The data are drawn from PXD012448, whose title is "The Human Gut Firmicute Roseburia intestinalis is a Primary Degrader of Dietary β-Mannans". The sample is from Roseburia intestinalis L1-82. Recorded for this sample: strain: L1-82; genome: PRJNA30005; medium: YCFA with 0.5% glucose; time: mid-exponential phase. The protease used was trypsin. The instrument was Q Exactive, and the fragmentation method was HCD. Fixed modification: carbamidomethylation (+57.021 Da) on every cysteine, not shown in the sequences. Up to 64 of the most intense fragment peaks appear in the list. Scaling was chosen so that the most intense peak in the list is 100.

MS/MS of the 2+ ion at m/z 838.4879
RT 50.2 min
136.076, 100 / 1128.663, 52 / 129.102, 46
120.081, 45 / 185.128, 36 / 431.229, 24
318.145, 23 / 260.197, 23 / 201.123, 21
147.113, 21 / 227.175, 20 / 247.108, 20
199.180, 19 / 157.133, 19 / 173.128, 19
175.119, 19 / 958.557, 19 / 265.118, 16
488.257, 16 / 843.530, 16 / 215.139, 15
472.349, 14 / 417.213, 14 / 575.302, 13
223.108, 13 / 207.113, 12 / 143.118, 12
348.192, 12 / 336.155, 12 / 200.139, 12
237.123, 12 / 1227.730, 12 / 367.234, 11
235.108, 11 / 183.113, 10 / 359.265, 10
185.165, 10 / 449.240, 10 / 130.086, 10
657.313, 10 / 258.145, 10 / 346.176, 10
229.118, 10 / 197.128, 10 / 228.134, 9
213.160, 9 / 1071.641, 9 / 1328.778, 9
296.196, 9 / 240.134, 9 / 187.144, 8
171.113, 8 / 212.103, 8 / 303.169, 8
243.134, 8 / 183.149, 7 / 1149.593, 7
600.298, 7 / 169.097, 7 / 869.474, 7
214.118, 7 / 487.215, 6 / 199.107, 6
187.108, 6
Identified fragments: y1-H2O 129.102, y1-NH3 130.086, imm(Y) 136.076, y1 147.113, a2 157.133, b2 185.128, internal TVG-H2O 240.134, internal TVG 258.145, y2 260.197, internal AYT-H2O 318.145, internal AYT 336.155, b3 348.192, y3 359.265, b4-H2O 431.229, b4 449.240, y4 472.349, y8 843.530, y9 958.557, y10 1071.641, y11 1128.663, y12 1227.730, y13 1328.778
Candidate: IAYTVGLDGSNILVLK [firm, 99%]
Chemical formula: C77H130N18O23
Precursor error: +3.4 ppm
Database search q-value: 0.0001
From protein: Flagellar motor switch protein FliN (fliN, C7GBU7)
Organism: Roseburia intestinalis
Measured neutral mass: 1674.961 Da